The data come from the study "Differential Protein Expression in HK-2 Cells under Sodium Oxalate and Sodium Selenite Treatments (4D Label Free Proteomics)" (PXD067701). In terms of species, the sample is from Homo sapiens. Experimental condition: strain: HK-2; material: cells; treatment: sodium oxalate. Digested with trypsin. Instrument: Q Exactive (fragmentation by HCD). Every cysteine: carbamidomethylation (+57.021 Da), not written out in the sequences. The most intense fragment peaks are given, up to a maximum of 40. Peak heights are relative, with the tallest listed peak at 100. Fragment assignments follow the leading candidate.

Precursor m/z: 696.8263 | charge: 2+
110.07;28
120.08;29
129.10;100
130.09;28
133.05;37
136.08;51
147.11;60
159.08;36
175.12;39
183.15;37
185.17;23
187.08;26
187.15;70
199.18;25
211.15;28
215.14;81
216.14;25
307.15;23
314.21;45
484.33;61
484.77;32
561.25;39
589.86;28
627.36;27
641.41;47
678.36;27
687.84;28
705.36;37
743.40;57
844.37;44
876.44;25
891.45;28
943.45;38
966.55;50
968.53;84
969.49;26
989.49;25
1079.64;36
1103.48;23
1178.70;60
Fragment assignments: 159.08 (a2), 561.25 (b5), 844.37 (b8), 1103.48 (b10)
Sequences that fit:
* GEMSRPGEVCSAL (uncertain, 50%)